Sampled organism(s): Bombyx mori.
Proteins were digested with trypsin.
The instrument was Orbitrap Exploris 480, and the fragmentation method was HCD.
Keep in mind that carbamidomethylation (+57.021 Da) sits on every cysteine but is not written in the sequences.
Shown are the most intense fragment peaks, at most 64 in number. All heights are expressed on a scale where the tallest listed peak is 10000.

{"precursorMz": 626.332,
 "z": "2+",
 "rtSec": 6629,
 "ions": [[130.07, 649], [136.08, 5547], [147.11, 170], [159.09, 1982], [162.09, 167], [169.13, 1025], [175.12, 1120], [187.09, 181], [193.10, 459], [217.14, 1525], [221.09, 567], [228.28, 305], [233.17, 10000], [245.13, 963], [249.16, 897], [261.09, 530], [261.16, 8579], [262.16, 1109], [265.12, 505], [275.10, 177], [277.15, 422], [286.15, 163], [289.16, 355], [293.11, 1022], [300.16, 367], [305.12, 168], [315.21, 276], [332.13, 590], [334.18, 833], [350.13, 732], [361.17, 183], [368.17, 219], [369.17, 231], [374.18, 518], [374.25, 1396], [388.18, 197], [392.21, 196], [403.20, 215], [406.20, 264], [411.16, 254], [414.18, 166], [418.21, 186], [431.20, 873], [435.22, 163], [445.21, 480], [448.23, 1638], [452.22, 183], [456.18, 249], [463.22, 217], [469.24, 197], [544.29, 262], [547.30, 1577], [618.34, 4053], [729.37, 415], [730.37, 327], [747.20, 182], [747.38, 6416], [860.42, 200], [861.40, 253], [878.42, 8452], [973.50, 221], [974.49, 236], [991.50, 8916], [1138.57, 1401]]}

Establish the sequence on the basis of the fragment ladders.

With m/z 626.332 and charge 2+, the precursor has a neutral mass of 1250.649 Da.

Start at 19.018 (water plus a proton) and follow the y series from the C-terminus:
y1 175.12: +156.10 = R
y3 448.23: +273.11 = perhaps C(+57.02) + L/I, or S + W (order unknown)
y4 547.30: +99.07 = V
y5 618.34: +71.04 = A
y6 747.38: +129.04 = E
y7 878.42: +131.04 = M
y8 991.50: +113.08 = L/I
y9 1138.57: +147.07 = F
What remains between the final y ion and the whole peptide (MH+)? 113.09 = L/I

b ions: N-terminus first, starting mass one proton (1.007):
b2 261.16: +260.15 = perhaps F + L/I (order unknown)
b3 374.25: +113.09 = L/I

Reading, N- to C-terminus: LFLMEAV(273.11 Da)R (unresolved stretches are given as masses). Mass does not tell L from I, so L stands for either.

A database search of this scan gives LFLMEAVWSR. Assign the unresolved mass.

- WS: calculated 273.111, observed 273.11
Its calculated mass is 1250.648 Da, and the precursor gives 1250.649.

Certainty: confident
Peak labels:
- immonium W, 159.09
- y1, 175.12
- internal LM-CO, 217.14
- a2, 233.17
- internal LM, 245.13
- internal ME, 261.09
- b2, 261.16
- internal VW, 286.15
- internal EAV, 300.16
- internal MEA, 332.13
- internal LME, 374.18
- b3, 374.25
- y3-NH3, 431.20
- internal LMEA, 445.21
- y3, 448.23
- y4, 547.30
- y5, 618.34
- y6-H2O, 729.37
- y6, 747.38
- y7, 878.42
- y8-H2O, 973.50
- y8, 991.50
- y9, 1138.57